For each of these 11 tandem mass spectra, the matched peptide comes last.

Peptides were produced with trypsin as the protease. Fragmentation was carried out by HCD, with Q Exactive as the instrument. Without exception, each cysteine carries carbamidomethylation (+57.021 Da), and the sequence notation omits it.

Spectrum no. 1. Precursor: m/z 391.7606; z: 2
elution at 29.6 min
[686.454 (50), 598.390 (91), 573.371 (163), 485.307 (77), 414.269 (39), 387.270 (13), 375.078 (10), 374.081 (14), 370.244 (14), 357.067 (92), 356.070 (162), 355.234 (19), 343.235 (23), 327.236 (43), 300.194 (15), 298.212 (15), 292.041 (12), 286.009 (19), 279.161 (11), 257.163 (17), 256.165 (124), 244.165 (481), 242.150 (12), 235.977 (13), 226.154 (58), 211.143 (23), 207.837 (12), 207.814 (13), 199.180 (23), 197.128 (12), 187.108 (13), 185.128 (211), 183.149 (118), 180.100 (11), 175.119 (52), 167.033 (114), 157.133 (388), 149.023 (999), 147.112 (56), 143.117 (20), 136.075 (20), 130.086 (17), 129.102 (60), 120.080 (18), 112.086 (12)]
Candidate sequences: {"ALLAAVPK": 0.99}
Modifications: none | Calculated monoisotopic mass: 781.5062 Da | Precursor mass error: +0.6 ppm | Share of listed intensity explained: 44% | Precursor neutral mass: 781.507 Da
Labelled peaks: 129.102 -> y(1)-H2O | 130.086 -> y(1)-NH3 | 147.112 -> y(1) | 157.133 -> a(2) | 185.128 -> b(2) | 226.154 -> y(2)-H2O | 242.150 -> int AAV | 244.165 -> y(2) | 256.165 -> int LAA | 298.212 -> b(3) | 343.235 -> y(3) | 355.234 -> int LAAV | 414.269 -> y(4) | 485.307 -> y(5) | 598.390 -> y(6)

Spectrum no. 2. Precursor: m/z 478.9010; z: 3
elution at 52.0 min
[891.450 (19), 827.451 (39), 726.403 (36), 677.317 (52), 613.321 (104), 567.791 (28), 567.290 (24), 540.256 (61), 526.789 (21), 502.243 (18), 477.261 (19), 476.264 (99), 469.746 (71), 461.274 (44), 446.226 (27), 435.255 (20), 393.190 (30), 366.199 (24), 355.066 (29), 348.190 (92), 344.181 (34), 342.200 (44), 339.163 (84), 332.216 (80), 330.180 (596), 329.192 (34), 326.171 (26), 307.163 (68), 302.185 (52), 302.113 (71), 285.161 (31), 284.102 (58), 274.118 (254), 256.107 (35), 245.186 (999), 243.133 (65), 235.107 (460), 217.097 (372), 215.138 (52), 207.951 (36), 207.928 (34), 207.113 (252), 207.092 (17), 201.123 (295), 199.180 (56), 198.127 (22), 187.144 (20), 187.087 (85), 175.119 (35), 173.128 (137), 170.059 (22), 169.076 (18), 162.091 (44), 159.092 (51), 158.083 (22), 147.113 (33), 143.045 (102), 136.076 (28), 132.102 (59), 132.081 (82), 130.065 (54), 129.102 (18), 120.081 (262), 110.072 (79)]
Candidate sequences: {"DWLETLHFAM(ox)R": 0.98}
Modifications: oxidation on M10 | Calculated monoisotopic mass: 1433.6762 Da | Precursor mass error: +3.5 ppm | Share of listed intensity explained: 23% | Precursor neutral mass: 1433.681 Da
Labelled peaks: 110.072 -> H immonium | 120.081 -> F immonium | 159.092 -> W immonium | 175.119 -> y(1) | 274.118 -> a(2) | 284.102 -> b(2)-H2O | 302.113 -> b(2) | 307.163 -> y(5)-CH4SO(2+) | 329.192 -> y(3)-CH4SO | 339.163 -> y(5)(2+) | 393.190 -> y(3) | 446.226 -> y(7)(2+) | 502.243 -> y(8)-NH3(2+) | 540.256 -> y(4) | 567.290 -> y(9)(2+) | 567.791 -> y(9)(2+) M+1 | 613.321 -> y(5)-CH4SO | 677.317 -> y(5) | 726.403 -> y(6)-CH4SO | 827.451 -> y(7)-CH4SO | 891.450 -> y(7)

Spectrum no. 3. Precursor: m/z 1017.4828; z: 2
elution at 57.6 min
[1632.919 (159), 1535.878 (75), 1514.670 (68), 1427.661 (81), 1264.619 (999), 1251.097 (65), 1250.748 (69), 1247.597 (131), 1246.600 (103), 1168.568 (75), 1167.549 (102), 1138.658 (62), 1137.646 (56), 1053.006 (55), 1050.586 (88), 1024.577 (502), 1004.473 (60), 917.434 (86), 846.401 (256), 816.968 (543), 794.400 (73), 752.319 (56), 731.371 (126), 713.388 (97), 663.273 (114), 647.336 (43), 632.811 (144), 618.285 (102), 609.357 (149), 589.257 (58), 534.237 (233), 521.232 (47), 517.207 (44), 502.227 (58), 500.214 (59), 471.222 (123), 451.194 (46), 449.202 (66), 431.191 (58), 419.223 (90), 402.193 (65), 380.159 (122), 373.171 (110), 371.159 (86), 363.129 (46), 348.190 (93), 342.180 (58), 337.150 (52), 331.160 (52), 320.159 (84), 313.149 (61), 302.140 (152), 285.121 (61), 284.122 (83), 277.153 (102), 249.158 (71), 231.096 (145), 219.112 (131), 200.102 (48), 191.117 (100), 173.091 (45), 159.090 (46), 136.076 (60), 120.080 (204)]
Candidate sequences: {"FATEASYPPFEFIDASNK": 0.99}
Modifications: none | Calculated monoisotopic mass: 2032.9418 Da | Precursor mass error: +4.5 ppm | Share of listed intensity explained: 42% | Precursor neutral mass: 2032.951 Da
Labelled peaks: 120.080 -> F immonium | 136.076 -> Y immonium | 191.117 -> a(2) | 219.112 -> b(2) | 320.159 -> b(3) | 331.160 -> y(3)-NH3 | 342.180 -> int PPF | 348.190 -> y(3) | 373.171 -> int ATEA | 402.193 -> y(4)-NH3 | 419.223 -> y(4) | 431.191 -> b(4)-H2O | 449.202 -> b(4) | 471.222 -> int PPFE | 502.227 -> b(5)-H2O | 589.257 -> b(6)-H2O | 618.285 -> int PPFEF | 632.811 -> y(11)(2+) | 647.336 -> y(6) | 731.371 -> int PPFEFI | 752.319 -> b(7)-H2O | 794.400 -> y(7) | 1246.600 -> y(11)-H2O | 1247.597 -> y(11)-NH3 | 1264.619 -> y(11)

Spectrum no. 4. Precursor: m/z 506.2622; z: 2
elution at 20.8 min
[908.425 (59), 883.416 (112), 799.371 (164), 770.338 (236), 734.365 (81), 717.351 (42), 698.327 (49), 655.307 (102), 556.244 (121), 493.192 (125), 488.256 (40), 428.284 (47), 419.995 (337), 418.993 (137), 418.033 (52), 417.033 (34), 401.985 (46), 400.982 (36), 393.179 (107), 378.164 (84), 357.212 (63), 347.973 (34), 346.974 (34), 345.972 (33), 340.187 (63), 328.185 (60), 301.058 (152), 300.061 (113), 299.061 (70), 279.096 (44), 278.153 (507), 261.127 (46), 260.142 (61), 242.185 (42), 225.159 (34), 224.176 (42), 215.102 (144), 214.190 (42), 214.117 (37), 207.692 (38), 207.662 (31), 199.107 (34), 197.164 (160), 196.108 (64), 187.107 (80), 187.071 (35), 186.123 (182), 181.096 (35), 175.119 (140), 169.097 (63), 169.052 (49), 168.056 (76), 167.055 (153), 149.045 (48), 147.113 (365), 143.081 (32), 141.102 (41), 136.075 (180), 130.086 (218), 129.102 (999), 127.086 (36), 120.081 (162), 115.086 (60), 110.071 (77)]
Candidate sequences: {"KIDVYDMK": 0.99}
Modifications: none | Calculated monoisotopic mass: 1010.5107 Da | Precursor mass error: -0.8 ppm | Share of listed intensity explained: 53% | Precursor neutral mass: 1010.510 Da
Labelled peaks: 129.102 -> y(1)-H2O | 130.086 -> y(1)-NH3 | 136.075 -> Y immonium | 147.113 -> y(1) | 214.190 -> a(2) | 224.176 -> b(2)-H2O | 225.159 -> b(2)-NH3 | 242.185 -> b(2) | 260.142 -> y(2)-H2O | 261.127 -> y(2)-NH3 | 278.153 -> y(2) | 328.185 -> int IDV | 340.187 -> b(3)-NH3 | 357.212 -> b(3) | 378.164 -> int DVY | 393.179 -> y(3) | 493.192 -> int DVYD | 556.244 -> y(4) | 655.307 -> y(5) | 717.351 -> b(6)-NH3 | 734.365 -> b(6) | 770.338 -> y(6) | 883.416 -> y(7)

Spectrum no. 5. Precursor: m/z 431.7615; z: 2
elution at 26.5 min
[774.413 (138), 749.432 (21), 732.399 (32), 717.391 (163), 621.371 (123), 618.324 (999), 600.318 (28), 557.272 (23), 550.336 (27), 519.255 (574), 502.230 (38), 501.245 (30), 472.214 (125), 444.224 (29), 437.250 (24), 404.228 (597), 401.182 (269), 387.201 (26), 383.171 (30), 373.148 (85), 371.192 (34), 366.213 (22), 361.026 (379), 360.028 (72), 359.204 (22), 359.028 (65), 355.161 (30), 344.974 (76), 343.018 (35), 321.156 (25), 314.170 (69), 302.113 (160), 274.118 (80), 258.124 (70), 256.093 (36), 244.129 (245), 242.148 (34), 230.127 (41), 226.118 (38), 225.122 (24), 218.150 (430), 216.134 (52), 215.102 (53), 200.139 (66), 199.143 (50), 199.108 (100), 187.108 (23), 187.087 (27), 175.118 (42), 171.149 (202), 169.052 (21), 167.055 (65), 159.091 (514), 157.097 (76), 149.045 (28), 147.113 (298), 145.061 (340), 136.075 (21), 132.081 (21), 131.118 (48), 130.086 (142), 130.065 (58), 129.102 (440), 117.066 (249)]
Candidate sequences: {"LQALVYR": 0.90}
Modifications: none | Calculated monoisotopic mass: 861.5072 Da | Precursor mass error: +1.4 ppm | Share of listed intensity explained: 4% | Precursor neutral mass: 861.508 Da
Labelled peaks: 136.075 -> Y immonium | 175.118 -> y(1) | 225.122 -> b(2)-NH3 | 242.148 -> b(2) | 321.156 -> y(2)-NH3 | 437.250 -> y(3) | 550.336 -> y(4) | 621.371 -> y(5) | 732.399 -> y(6)-NH3 | 749.432 -> y(6)

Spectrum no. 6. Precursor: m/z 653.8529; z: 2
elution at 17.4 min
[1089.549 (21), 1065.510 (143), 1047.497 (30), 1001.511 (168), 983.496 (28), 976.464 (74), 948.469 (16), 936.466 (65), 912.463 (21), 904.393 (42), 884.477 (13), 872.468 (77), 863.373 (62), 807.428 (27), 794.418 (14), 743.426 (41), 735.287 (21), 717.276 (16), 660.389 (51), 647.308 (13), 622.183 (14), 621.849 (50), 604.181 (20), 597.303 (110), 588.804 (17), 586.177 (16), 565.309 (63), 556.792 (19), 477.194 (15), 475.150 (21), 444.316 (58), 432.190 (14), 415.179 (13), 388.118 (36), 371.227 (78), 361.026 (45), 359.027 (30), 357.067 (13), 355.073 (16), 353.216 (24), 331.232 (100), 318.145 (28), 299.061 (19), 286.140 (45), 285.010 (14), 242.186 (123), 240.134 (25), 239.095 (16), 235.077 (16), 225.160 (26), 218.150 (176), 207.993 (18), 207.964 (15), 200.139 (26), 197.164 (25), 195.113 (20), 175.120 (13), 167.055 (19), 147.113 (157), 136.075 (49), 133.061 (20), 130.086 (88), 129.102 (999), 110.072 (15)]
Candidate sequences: {"LKEEM(ox)SEILAK": 0.99}
Modifications: oxidation on M5 | Calculated monoisotopic mass: 1305.6850 Da | Precursor mass error: +4.8 ppm | Share of listed intensity explained: 79% | Precursor neutral mass: 1305.691 Da
Labelled peaks: 129.102 -> y(1)-H2O | 130.086 -> y(1)-NH3 | 147.113 -> y(1) | 200.139 -> y(2)-H2O | 218.150 -> y(2) | 225.160 -> b(2)-NH3 | 242.186 -> b(2) | 331.232 -> y(3) | 353.216 -> b(3)-H2O | 371.227 -> b(3) | 432.190 -> b(7)(2+) | 444.316 -> y(4) | 565.309 -> y(10)-CH4SO(2+) | 597.303 -> y(10)(2+) | 621.849 -> precursor-CH4SO(2+) | 647.308 -> b(5) | 660.389 -> y(6) | 743.426 -> y(7)-CH4SO | 807.428 -> y(7) | 863.373 -> b(7) | 872.468 -> y(8)-CH4SO | 912.463 -> b(8)-CH4SO | 936.466 -> y(8) | 948.469 -> a(8) | 976.464 -> b(8) | 1001.511 -> y(9)-CH4SO | 1047.497 -> y(9)-H2O | 1065.510 -> y(9) | 1089.549 -> b(9)

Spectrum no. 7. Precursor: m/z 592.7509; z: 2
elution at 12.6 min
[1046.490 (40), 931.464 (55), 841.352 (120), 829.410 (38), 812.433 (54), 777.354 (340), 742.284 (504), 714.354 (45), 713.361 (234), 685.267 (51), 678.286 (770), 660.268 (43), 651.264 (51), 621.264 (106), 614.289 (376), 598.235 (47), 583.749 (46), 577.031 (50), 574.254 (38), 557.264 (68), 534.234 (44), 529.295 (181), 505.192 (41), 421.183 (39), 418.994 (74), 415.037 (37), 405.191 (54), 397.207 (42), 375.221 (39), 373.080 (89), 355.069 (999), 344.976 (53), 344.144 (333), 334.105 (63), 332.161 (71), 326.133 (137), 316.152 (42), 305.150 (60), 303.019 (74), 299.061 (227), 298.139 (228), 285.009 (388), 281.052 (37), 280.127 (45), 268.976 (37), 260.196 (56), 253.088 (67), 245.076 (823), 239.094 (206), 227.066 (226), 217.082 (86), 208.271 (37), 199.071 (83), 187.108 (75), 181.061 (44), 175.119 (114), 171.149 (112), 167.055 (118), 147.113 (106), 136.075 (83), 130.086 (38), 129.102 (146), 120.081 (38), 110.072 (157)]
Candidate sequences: {"EDVVGSEM(ox)M(ox)R": 0.99}
Modifications: oxidation on M8 and oxidation on M9 | Calculated monoisotopic mass: 1183.4849 Da | Precursor mass error: +2.0 ppm | Share of listed intensity explained: 43% | Precursor neutral mass: 1183.487 Da
Labelled peaks: 175.119 -> y(1) | 217.082 -> a(2) | 227.066 -> b(2)-H2O | 245.076 -> b(2) | 316.152 -> a(3) | 326.133 -> b(3)-H2O | 344.144 -> b(3) | 405.191 -> y(3)-CH4SO | 421.183 -> y(7)(2+) | 534.234 -> y(4)-CH4SO | 583.749 -> precursor-H2O(2+) | 598.235 -> y(4) | 621.264 -> y(5)-CH4SO | 678.286 -> y(6)-CH4SO | 685.267 -> y(5) | 742.284 -> y(6) | 777.354 -> y(7)-CH4SO | 841.352 -> y(7)

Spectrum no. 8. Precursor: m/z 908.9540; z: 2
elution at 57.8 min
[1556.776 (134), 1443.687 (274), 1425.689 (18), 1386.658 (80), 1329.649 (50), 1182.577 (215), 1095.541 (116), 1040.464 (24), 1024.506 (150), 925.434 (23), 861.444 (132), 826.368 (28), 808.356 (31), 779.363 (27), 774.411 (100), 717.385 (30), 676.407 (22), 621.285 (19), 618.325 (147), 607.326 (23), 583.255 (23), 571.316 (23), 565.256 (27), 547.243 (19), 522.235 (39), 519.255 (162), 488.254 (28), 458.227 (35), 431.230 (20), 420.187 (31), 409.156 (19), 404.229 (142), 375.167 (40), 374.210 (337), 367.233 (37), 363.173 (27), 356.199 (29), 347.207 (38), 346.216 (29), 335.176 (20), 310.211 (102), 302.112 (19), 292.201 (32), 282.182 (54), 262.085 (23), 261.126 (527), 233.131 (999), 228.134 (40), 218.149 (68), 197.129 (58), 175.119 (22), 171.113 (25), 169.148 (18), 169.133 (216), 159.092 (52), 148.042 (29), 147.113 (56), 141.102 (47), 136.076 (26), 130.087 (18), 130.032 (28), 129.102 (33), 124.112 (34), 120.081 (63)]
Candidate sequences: {"M(ox)IIGGFSAYSGVVDWAK": 0.99}
Modifications: oxidation on M1 | Calculated monoisotopic mass: 1815.8866 Da | Precursor mass error: +3.8 ppm | Share of listed intensity explained: 81% | Precursor neutral mass: 1815.893 Da
Labelled peaks: 120.081 -> F immonium | 129.102 -> y(1)-H2O | 130.087 -> y(1)-NH3 | 136.076 -> Y immonium | 147.113 -> y(1) | 159.092 -> W immonium | 171.113 -> int IG | 197.129 -> b(2)-CH4SO | 218.149 -> y(2) | 228.134 -> int IGG | 233.131 -> a(2) | 261.126 -> b(2) | 302.112 -> int DW | 310.211 -> b(3)-CH4SO | 346.216 -> a(3) | 356.199 -> b(3)-H2O | 367.233 -> b(4)-CH4SO | 374.210 -> b(3) | 404.229 -> y(3) | 431.230 -> b(4) | 488.254 -> b(5) | 519.255 -> y(4) | 618.325 -> y(5) | 717.385 -> y(6) | 774.411 -> y(7) | 861.444 -> y(8) | 1024.506 -> y(9) | 1095.541 -> y(10) | 1182.577 -> y(11) | 1329.649 -> y(12) | 1386.658 -> y(13) | 1425.689 -> y(14)-H2O | 1443.687 -> y(14) | 1556.776 -> y(15)

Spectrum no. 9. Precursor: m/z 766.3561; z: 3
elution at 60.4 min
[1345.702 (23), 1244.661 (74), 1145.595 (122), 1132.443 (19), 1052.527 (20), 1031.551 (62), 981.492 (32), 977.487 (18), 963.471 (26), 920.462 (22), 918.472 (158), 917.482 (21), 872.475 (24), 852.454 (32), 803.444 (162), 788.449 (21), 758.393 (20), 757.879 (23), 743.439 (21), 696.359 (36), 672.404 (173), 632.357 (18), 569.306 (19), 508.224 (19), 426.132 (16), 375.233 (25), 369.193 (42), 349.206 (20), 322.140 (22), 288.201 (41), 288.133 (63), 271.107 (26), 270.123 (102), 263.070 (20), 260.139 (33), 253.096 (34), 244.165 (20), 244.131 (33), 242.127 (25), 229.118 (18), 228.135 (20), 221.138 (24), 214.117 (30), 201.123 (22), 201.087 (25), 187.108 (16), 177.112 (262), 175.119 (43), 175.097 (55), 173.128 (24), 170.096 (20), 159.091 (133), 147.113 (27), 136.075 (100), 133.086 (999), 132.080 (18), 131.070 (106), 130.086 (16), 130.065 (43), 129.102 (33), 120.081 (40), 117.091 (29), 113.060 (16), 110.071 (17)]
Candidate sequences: {"TGYWQAYDM(ox)IAEGVSM(ox)ITTK": 0.90}
Modifications: oxidation on M9 and oxidation on M16 | Calculated monoisotopic mass: 2296.0392 Da | Precursor mass error: +3.2 ppm | Share of listed intensity explained: 15% | Precursor neutral mass: 2296.046 Da
Labelled peaks: 129.102 -> y(1)-H2O | 130.086 -> y(1)-NH3 | 136.075 -> Y immonium | 147.113 -> y(1) | 159.091 -> W immonium | 322.140 -> b(3) | 349.206 -> y(3) | 508.224 -> b(4) | 632.357 -> y(6)-CH4SO | 696.359 -> y(6) | 788.449 -> y(8)-CH4SO | 852.454 -> y(8) | 963.471 -> y(9)-H2O | 981.492 -> y(9) | 1052.527 -> y(10) | 1132.443 -> b(9)

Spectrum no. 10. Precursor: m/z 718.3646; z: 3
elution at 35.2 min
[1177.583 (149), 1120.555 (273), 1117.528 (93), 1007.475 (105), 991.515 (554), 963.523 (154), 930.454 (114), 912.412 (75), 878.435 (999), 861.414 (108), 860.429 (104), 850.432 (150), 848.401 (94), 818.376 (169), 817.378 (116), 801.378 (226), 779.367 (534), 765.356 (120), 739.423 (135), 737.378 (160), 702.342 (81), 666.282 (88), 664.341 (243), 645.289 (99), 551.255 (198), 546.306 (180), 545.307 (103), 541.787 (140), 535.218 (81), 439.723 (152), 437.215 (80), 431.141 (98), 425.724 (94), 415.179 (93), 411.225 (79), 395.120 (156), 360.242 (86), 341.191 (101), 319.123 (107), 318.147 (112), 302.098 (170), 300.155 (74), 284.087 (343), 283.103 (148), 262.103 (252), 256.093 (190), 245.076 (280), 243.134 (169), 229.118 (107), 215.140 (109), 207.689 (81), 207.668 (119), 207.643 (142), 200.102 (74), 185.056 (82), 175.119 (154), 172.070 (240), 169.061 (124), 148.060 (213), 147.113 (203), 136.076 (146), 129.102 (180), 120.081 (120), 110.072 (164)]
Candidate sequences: {"KHNLFVVEDAAQGVM(ox)STYK": 0.90}
Modifications: oxidation on M15 | Calculated monoisotopic mass: 2152.0623 Da | Precursor mass error: +4.5 ppm | Share of listed intensity explained: 26% | Precursor neutral mass: 2152.072 Da
Labelled peaks: 110.072 -> H immonium | 120.081 -> F immonium | 129.102 -> y(1)-H2O | 136.076 -> Y immonium | 147.113 -> y(1) | 411.225 -> y(3) | 415.179 -> int VEDA | 541.787 -> b(9)(2+) | 645.289 -> y(5) | 737.378 -> y(7)-CH4SO | 739.423 -> b(6) | 801.378 -> y(7) | 878.435 -> y(16)-H2O(2+) | 912.412 -> y(8)-NH3

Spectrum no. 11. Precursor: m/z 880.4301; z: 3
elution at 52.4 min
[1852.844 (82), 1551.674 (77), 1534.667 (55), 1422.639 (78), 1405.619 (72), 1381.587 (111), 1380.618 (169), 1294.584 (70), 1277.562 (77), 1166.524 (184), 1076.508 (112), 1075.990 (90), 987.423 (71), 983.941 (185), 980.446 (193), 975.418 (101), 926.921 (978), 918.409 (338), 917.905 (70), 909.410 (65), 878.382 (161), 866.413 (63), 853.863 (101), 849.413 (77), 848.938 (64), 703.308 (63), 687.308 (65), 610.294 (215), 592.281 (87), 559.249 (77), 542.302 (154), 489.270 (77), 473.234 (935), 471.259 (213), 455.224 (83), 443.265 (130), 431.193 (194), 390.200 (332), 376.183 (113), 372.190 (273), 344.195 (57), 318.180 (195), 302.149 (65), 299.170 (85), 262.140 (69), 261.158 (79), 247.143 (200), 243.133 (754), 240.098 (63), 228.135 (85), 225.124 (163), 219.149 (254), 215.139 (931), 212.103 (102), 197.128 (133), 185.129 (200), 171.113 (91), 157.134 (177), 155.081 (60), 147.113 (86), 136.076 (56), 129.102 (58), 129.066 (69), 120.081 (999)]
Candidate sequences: {"ELFVALNPGFEQQWNQQHPNDK": 0.99}
Modifications: none | Calculated monoisotopic mass: 2638.2564 Da | Precursor mass error: +4.6 ppm | Share of listed intensity explained: 89% | Precursor neutral mass: 2638.268 Da
Labelled peaks: 120.081 -> F immonium | 129.102 -> y(1)-H2O | 147.113 -> y(1) | 155.081 -> int PG | 157.134 -> int AL-CO | 171.113 -> int VA | 185.129 -> int AL | 212.103 -> int NP | 215.139 -> a(2) | 219.149 -> int FV-CO | 225.124 -> b(2)-H2O | 228.135 -> int LN | 243.133 -> b(2) | 247.143 -> int FV | 261.158 -> int LF | 262.140 -> y(2) | 299.170 -> int ALN | 302.149 -> int PGF | 318.180 -> int FVA | 372.190 -> b(3)-H2O | 376.183 -> y(3) | 390.200 -> b(3) | 431.193 -> int PGFE | 455.224 -> y(4)-H2O | 471.259 -> b(4)-H2O | 473.234 -> y(4) | 489.270 -> b(4) | 542.302 -> b(5)-H2O | 559.249 -> int PGFEQ | 592.281 -> y(5)-H2O | 610.294 -> y(5) | 687.308 -> int PGFEQQ | 703.308 -> y(11)-NH3(2+) | 866.413 -> y(7) | 878.382 -> y(14)(2+) | 917.905 -> y(15)-H2O(2+) | 918.409 -> y(15)-NH3(2+) | 926.921 -> y(15)(2+) | 975.418 -> y(16)-NH3(2+) | 980.446 -> y(8) | 983.941 -> y(16)(2+) | 1075.990 -> y(18)(2+) | 1166.524 -> y(9) | 1277.562 -> y(10)-NH3 | 1294.584 -> y(10) | 1405.619 -> y(11)-NH3 | 1422.639 -> y(11) | 1534.667 -> y(12)-NH3 | 1551.674 -> y(12) | 1852.844 -> y(15)